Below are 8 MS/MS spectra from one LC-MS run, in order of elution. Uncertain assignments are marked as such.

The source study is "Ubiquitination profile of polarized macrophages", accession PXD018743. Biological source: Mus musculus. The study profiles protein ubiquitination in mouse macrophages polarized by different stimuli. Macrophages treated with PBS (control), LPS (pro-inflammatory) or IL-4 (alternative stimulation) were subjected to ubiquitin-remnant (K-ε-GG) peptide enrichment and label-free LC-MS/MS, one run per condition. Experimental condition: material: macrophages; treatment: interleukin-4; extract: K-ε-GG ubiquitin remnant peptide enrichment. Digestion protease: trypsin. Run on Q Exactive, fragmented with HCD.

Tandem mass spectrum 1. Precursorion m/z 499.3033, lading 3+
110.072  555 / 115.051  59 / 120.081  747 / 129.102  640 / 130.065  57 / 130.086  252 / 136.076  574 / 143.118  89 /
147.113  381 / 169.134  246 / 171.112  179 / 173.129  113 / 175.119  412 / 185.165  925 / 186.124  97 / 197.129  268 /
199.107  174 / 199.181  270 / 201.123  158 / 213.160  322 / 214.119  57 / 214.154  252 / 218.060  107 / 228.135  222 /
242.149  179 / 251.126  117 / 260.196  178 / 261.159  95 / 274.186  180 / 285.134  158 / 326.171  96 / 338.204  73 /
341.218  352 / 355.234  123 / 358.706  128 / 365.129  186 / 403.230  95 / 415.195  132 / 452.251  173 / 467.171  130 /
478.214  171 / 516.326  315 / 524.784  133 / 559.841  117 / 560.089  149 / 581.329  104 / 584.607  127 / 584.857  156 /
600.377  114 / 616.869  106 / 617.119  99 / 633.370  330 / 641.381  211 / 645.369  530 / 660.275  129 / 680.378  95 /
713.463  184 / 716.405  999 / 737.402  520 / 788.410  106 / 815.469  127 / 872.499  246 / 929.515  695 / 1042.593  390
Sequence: LVQLLGGVAEK(gg)VR 0.99
Peak labels:
110.072  555 [none] / 115.051  59 [none] / 120.081  747 [none] / 129.102  640 [none] / 130.065  57 [none] / 130.086  252 [none] / 136.076  574 [none] / 143.118  89 [none] /
147.113  381 [none] / 169.134  246 [none] / 171.112  179 [none] / 173.129  113 [none] / 175.119  412 [y1+] / 185.165  925 [a2+] / 186.124  97 [none] / 197.129  268 [none] /
199.107  174 [none] / 199.181  270 [none] / 201.123  158 [none] / 213.160  322 [b2+] / 214.119  57 [internal GGV] / 214.154  252 [none] / 218.060  107 [none] / 228.135  222 [internal LGG] /
242.149  179 [none] / 251.126  117 [none] / 260.196  178 [none] / 261.159  95 [none] / 274.186  180 [y2+] / 285.134  158 [none] / 326.171  96 [none] / 338.204  73 [none] /
341.218  352 [b3+] / 355.234  123 [internal QLL] / 358.706  128 [y5++] / 365.129  186 [none] / 403.230  95 [none] / 415.195  132 [none] / 452.251  173 [none] / 467.171  130 [none] /
478.214  171 [none] / 516.326  315 [y3+] / 524.784  133 [none] / 559.841  117 [none] / 560.089  149 [none] / 581.329  104 [none] / 584.607  127 [none] / 584.857  156 [none] /
600.377  114 [none] / 616.869  106 [none] / 617.119  99 [none] / 633.370  330 [y11-H2O++] / 641.381  211 [none] / 645.369  530 [y4+] / 660.275  129 [none] / 680.378  95 [none] /
713.463  184 [none] / 716.405  999 [y5+] / 737.402  520 [none] / 788.410  106 [none] / 815.469  127 [y6+] / 872.499  246 [y7+] / 929.515  695 [y8+] / 1042.593  390 [y9+]

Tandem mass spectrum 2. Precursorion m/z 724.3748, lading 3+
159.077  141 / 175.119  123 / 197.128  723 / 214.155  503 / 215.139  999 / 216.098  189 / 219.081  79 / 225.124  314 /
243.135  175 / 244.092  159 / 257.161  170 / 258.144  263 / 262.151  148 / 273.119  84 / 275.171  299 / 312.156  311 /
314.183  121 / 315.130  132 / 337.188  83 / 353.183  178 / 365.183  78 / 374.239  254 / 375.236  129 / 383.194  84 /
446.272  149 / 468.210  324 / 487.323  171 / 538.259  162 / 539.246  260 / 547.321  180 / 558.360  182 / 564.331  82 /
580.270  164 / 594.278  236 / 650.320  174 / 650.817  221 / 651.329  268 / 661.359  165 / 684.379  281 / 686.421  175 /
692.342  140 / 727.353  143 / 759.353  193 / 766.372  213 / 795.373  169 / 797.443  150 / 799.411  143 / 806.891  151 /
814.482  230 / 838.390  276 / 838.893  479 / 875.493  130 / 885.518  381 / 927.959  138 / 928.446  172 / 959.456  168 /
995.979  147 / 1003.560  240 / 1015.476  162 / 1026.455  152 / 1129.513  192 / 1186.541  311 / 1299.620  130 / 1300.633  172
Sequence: QIQDAIDMEK(gg)AQQALVQK 0.90
Peak labels:
159.077  141 [none] / 175.119  123 [none] / 197.128  723 [none] / 214.155  503 [a2+] / 215.139  999 [none] / 216.098  189 [none] / 219.081  79 [none] / 225.124  314 [b2-NH3+] /
243.135  175 [none] / 244.092  159 [none] / 257.161  170 [y2-H2O+] / 258.144  263 [y2-NH3+] / 262.151  148 [none] / 273.119  84 [none] / 275.171  299 [y2+] / 312.156  311 [none] /
314.183  121 [none] / 315.130  132 [internal QDA] / 337.188  83 [none] / 353.183  178 [b3-NH3+] / 365.183  78 [none] / 374.239  254 [y3+] / 375.236  129 [none] / 383.194  84 [none] /
446.272  149 [none] / 468.210  324 [b4-NH3+] / 487.323  171 [y4+] / 538.259  162 [b5-H2O+] / 539.246  260 [b5-NH3+] / 547.321  180 [none] / 558.360  182 [y5+] / 564.331  82 [y9++] /
580.270  164 [none] / 594.278  236 [none] / 650.320  174 [none] / 650.817  221 [none] / 651.329  268 [none] / 661.359  165 [none] / 684.379  281 [none] / 686.421  175 [y6+] /
692.342  140 [none] / 727.353  143 [none] / 759.353  193 [none] / 766.372  213 [b7-H2O+] / 795.373  169 [none] / 797.443  150 [y7-NH3+] / 799.411  143 [none] / 806.891  151 [none] /
814.482  230 [y7+] / 838.390  276 [none] / 838.893  479 [none] / 875.493  130 [none] / 885.518  381 [y8+] / 927.959  138 [none] / 928.446  172 [none] / 959.456  168 [none] /
995.979  147 [none] / 1003.560  240 [none] / 1015.476  162 [none] / 1026.455  152 [b9-H2O+] / 1129.513  192 [none] / 1186.541  311 [none] / 1299.620  130 [none] / 1300.633  172 [none]

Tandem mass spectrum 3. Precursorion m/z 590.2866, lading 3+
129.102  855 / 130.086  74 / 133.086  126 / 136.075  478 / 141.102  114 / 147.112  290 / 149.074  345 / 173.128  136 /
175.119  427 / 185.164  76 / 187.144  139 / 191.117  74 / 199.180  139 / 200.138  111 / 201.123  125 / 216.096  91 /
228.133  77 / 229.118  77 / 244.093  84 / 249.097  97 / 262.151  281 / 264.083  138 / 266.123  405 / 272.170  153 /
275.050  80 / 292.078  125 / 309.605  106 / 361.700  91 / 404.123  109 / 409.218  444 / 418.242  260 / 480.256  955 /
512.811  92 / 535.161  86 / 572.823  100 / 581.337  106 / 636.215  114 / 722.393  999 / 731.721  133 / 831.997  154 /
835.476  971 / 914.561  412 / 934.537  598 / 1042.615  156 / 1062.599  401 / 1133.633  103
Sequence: MC(cam)DQTAQVLK(gg)AFSR 0.99
Peak labels:
129.102  855 [none] / 130.086  74 [none] / 133.086  126 [none] / 136.075  478 [none] / 141.102  114 [none] / 147.112  290 [none] / 149.074  345 [none] / 173.128  136 [none] /
175.119  427 [y1+] / 185.164  76 [none] / 187.144  139 [none] / 191.117  74 [none] / 199.180  139 [none] / 200.138  111 [internal QV-CO] / 201.123  125 [none] / 216.096  91 [internal DQ-CO] /
228.133  77 [internal QV] / 229.118  77 [none] / 244.093  84 [internal DQ] / 249.097  97 [none] / 262.151  281 [y2+] / 264.083  138 [a2+] / 266.123  405 [none] / 272.170  153 [none] /
275.050  80 [none] / 292.078  125 [b2+] / 309.605  106 [none] / 361.700  91 [y5++] / 404.123  109 [internal C(cam)DQ] / 409.218  444 [y3+] / 418.242  260 [y6++] / 480.256  955 [y4+] /
512.811  92 [none] / 535.161  86 [b4+] / 572.823  100 [none] / 581.337  106 [none] / 636.215  114 [b5+] / 722.393  999 [y5+] / 731.721  133 [none] / 831.997  154 [none] /
835.476  971 [y6+] / 914.561  412 [none] / 934.537  598 [y7+] / 1042.615  156 [none] / 1062.599  401 [y8+] / 1133.633  103 [y9+]

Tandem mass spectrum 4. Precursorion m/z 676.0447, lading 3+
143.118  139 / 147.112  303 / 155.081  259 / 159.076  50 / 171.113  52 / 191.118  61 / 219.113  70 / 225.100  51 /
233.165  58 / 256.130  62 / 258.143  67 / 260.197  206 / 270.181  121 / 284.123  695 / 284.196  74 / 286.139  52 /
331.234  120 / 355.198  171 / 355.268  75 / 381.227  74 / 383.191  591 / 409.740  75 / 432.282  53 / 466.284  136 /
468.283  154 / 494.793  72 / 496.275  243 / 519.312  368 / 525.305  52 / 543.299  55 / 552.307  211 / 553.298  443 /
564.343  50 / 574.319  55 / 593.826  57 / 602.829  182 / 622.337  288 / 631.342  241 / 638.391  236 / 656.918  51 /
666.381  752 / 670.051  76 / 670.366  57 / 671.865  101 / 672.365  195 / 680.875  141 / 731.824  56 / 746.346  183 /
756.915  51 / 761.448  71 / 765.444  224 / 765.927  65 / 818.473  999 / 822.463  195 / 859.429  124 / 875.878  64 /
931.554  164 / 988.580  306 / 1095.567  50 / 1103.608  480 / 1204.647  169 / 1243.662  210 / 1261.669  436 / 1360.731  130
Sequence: GEPLRIVNTSDVSDGILLK 0.70
Peak labels:
143.118  139 [none] / 147.112  303 [y1+] / 155.081  259 [none] / 159.076  50 [a2+] / 171.113  52 [none] / 191.118  61 [none] / 219.113  70 [none] / 225.100  51 [none] /
233.165  58 [none] / 256.130  62 [a3+] / 258.143  67 [none] / 260.197  206 [y2+] / 270.181  121 [none] / 284.123  695 [b3+] / 284.196  74 [internal GIL] / 286.139  52 [internal DGI] /
331.234  120 [none] / 355.198  171 [none] / 355.268  75 [y3-H2O+] / 381.227  74 [none] / 383.191  591 [none] / 409.740  75 [none] / 432.282  53 [none] / 466.284  136 [none] /
468.283  154 [none] / 494.793  72 [none] / 496.275  243 [none] / 519.312  368 [none] / 525.305  52 [none] / 543.299  55 [none] / 552.307  211 [none] / 553.298  443 [none] /
564.343  50 [none] / 574.319  55 [y11++] / 593.826  57 [none] / 602.829  182 [none] / 622.337  288 [y12-H2O++] / 631.342  241 [y12++] / 638.391  236 [none] / 656.918  51 [none] /
666.381  752 [b6+] / 670.051  76 [p-H2O+++] / 670.366  57 [p-NH3+++] / 671.865  101 [y13-H2O++] / 672.365  195 [y13-NH3++] / 680.875  141 [y13++] / 731.824  56 [none] / 746.346  183 [none] /
756.915  51 [none] / 761.448  71 [none] / 765.444  224 [none] / 765.927  65 [none] / 818.473  999 [none] / 822.463  195 [none] / 859.429  124 [none] / 875.878  64 [none] /
931.554  164 [none] / 988.580  306 [none] / 1095.567  50 [none] / 1103.608  480 [none] / 1204.647  169 [none] / 1243.662  210 [y12-H2O+] / 1261.669  436 [y12+] / 1360.731  130 [y13+]

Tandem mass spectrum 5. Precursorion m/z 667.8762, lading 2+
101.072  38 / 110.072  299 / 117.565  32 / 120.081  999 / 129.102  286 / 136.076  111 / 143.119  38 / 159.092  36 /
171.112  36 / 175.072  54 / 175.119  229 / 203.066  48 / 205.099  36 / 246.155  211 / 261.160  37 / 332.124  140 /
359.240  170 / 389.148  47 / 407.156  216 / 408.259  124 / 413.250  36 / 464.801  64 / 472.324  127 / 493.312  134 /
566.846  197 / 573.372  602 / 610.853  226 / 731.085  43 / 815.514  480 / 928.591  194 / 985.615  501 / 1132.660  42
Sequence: DSFGLK(gg)TLLAR 0.99
Peak labels:
101.072  38 [none] / 110.072  299 [none] / 117.565  32 [none] / 120.081  999 [imm F] / 129.102  286 [none] / 136.076  111 [none] / 143.119  38 [internal GL-CO] / 159.092  36 [none] /
171.112  36 [internal GL] / 175.072  54 [a2+] / 175.119  229 [y1+] / 203.066  48 [b2+] / 205.099  36 [internal FG] / 246.155  211 [y2+] / 261.160  37 [none] / 332.124  140 [b3-H2O+] /
359.240  170 [y3+] / 389.148  47 [b4-H2O+] / 407.156  216 [b4+] / 408.259  124 [y6++] / 413.250  36 [internal GLK(gg)] / 464.801  64 [y7++] / 472.324  127 [y4+] / 493.312  134 [y8++] /
566.846  197 [y9++] / 573.372  602 [y5+] / 610.853  226 [none] / 731.085  43 [none] / 815.514  480 [y6+] / 928.591  194 [y7+] / 985.615  501 [y8+] / 1132.660  42 [none]

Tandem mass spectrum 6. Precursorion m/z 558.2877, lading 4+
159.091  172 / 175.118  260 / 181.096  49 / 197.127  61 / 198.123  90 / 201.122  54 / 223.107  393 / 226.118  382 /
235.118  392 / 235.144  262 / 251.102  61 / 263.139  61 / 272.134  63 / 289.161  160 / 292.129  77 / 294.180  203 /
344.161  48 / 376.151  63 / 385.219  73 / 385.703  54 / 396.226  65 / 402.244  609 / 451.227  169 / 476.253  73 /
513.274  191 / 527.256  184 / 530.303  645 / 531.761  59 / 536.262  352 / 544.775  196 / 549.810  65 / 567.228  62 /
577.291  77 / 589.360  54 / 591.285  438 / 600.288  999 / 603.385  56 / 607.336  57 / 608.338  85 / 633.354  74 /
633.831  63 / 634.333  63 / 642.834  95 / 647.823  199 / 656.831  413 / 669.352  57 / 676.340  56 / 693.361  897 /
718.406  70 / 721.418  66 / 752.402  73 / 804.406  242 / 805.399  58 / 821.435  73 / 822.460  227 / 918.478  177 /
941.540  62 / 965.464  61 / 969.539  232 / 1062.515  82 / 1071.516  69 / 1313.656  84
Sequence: HPWIVHWDQLPQYQLNR 0.99
Peak labels:
159.091  172 [imm W] / 175.118  260 [y1+] / 181.096  49 [none] / 197.127  61 [none] / 198.123  90 [internal PQ-CO] / 201.122  54 [none] / 223.107  393 [none] / 226.118  382 [internal PQ] /
235.118  392 [b2+] / 235.144  262 [none] / 251.102  61 [none] / 263.139  61 [none] / 272.134  63 [y2-NH3+] / 289.161  160 [y2+] / 292.129  77 [internal QY] / 294.180  203 [none] /
344.161  48 [none] / 376.151  63 [none] / 385.219  73 [y3-NH3+] / 385.703  54 [b6++] / 396.226  65 [none] / 402.244  609 [y3+] / 451.227  169 [y7-NH3++] / 476.253  73 [none] /
513.274  191 [y4-NH3+] / 527.256  184 [b8-H2O++] / 530.303  645 [y4+] / 531.761  59 [none] / 536.262  352 [b8++] / 544.775  196 [none] / 549.810  65 [none] / 567.228  62 [internal HWDQ] /
577.291  77 [none] / 589.360  54 [none] / 591.285  438 [b9-H2O++] / 600.288  999 [b9++] / 603.385  56 [none] / 607.336  57 [none] / 608.338  85 [none] / 633.354  74 [b5+] /
633.831  63 [none] / 634.333  63 [none] / 642.834  95 [none] / 647.823  199 [b10-H2O++] / 656.831  413 [b10++] / 669.352  57 [none] / 676.340  56 [y5-NH3+] / 693.361  897 [y5+] /
718.406  70 [none] / 721.418  66 [none] / 752.402  73 [b6-H2O+] / 804.406  242 [y6-NH3+] / 805.399  58 [none] / 821.435  73 [none] / 822.460  227 [none] / 918.478  177 [y7+] /
941.540  62 [none] / 965.464  61 [none] / 969.539  232 [none] / 1062.515  82 [none] / 1071.516  69 [b8+] / 1313.656  84 [none]

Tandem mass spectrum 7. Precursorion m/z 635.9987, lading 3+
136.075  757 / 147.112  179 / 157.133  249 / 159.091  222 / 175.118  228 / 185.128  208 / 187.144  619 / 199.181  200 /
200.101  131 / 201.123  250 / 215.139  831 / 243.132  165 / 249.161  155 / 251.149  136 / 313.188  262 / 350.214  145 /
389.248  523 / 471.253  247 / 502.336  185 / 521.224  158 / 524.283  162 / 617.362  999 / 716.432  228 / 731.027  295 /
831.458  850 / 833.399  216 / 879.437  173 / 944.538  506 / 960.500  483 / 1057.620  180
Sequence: LAQYLEDLEDVDLK(gg)K 0.98
Peak labels:
136.075  757 [imm Y] / 147.112  179 [y1+] / 157.133  249 [a2+] / 159.091  222 [none] / 175.118  228 [none] / 185.128  208 [b2+] / 187.144  619 [none] / 199.181  200 [none] /
200.101  131 [internal AQ] / 201.123  250 [none] / 215.139  831 [internal LE-CO] / 243.132  165 [internal LE] / 249.161  155 [none] / 251.149  136 [none] / 313.188  262 [b3+] / 350.214  145 [none] /
389.248  523 [y2+] / 471.253  247 [internal DLK(gg)] / 502.336  185 [y3+] / 521.224  158 [internal YLED] / 524.283  162 [none] / 617.362  999 [y4+] / 716.432  228 [y5+] / 731.027  295 [none] /
831.458  850 [y6+] / 833.399  216 [b7+] / 879.437  173 [none] / 944.538  506 [none] / 960.500  483 [y7+] / 1057.620  180 [none]

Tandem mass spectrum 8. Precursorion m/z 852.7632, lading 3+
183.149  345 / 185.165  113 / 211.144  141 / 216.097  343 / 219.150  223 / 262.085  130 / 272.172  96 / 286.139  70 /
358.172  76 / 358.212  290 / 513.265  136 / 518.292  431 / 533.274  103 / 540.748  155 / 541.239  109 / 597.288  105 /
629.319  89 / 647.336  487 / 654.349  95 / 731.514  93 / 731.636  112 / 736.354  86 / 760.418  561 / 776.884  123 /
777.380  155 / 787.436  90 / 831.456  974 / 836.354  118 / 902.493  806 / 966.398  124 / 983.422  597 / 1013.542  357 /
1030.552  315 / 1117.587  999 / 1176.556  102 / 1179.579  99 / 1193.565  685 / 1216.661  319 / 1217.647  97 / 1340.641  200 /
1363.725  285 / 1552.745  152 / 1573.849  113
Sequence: LGVENC(cam)YFPIFVSQAALEK(gg)EK 0.99
Peak labels:
183.149  345 [internal PI-CO] / 185.165  113 [none] / 211.144  141 [internal PI] / 216.097  343 [internal SQ] / 219.150  223 [none] / 262.085  130 [none] / 272.172  96 [none] / 286.139  70 [internal GVE] /
358.172  76 [internal SQAA] / 358.212  290 [internal FPI] / 513.265  136 [b5+] / 518.292  431 [y3+] / 533.274  103 [none] / 540.748  155 [none] / 541.239  109 [none] / 597.288  105 [none] /
629.319  89 [y4-H2O+] / 647.336  487 [y4+] / 654.349  95 [none] / 731.514  93 [none] / 731.636  112 [none] / 736.354  86 [none] / 760.418  561 [y5+] / 776.884  123 [none] /
777.380  155 [none] / 787.436  90 [y13++] / 831.456  974 [y6+] / 836.354  118 [b7+] / 902.493  806 [y7+] / 966.398  124 [b8-NH3+] / 983.422  597 [b8+] / 1013.542  357 [none] /
1030.552  315 [y8+] / 1117.587  999 [y9+] / 1176.556  102 [none] / 1179.579  99 [none] / 1193.565  685 [b10+] / 1216.661  319 [y10+] / 1217.647  97 [none] / 1340.641  200 [b11+] /
1363.725  285 [y11+] / 1552.745  152 [none] / 1573.849  113 [y13+]